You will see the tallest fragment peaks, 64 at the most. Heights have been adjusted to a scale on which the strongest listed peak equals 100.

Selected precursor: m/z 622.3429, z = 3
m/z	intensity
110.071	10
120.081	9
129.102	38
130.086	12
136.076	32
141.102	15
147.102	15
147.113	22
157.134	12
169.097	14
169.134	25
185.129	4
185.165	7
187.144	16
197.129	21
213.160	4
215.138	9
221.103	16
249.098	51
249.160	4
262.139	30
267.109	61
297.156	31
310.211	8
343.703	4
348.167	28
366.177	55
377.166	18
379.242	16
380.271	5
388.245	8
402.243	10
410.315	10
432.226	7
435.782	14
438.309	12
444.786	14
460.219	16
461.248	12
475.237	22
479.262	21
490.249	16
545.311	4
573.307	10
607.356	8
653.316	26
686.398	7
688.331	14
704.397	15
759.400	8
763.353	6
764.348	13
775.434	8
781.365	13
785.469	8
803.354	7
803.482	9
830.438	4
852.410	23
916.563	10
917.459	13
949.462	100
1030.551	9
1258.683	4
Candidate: EHVIKPVIPAQYLDDK, very high, 99%
Theoretical neutral mass: 1864.0094 Da
Precursor mass error: -1.4 ppm
Backbone bonds with an ion: 13 of 15
Species: Solanum lycopersicum
Precursor neutral mass: 1864.007 Da
Residues whose order the peaks leave open: E1-H2, P6-V7
Fragment ions: 110.071 -> immonium H; 129.102 -> y1-H2O; 130.086 -> y1-NH3; 136.076 -> immonium Y; 141.102 -> internal PA-CO; 147.113 -> y1; 169.097 -> internal PA; 169.134 -> internal PV-CO; 185.165 -> internal VI-CO; 197.129 -> internal PV; 213.160 -> internal VI; 249.098 -> b2-H2O; 262.139 -> y2; 267.109 -> b2; 297.156 -> internal PAQ; 310.211 -> internal PVI; 343.703 -> b6-H2O(2+); 348.167 -> b3-H2O; 366.177 -> b3; 377.166 -> y3; 402.243 -> b7(2+); 438.309 -> internal VIKP; 460.219 -> internal PAQY; 461.248 -> b4-H2O; 475.237 -> y8(2+); 479.262 -> b4; 490.249 -> y4; 573.307 -> internal PAQYL; 607.356 -> b5; 653.316 -> y5; 686.398 -> b6-H2O; 688.331 -> internal PAQYLD; 763.353 -> y6-H2O; 764.348 -> y6-NH3; 781.365 -> y6; 785.469 -> b7-H2O; 803.482 -> b7; 852.410 -> y7; 916.563 -> b8; 949.462 -> y8; 1258.683 -> y11

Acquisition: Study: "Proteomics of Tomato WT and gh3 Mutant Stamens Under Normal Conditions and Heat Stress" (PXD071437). Source organism: Solanum lycopersicum. Sample conditions: strain: Micro-Tom; material: stamens from 10 mm floral buds. Proteolysis: trypsin. These spectra were measured on Q Exactive.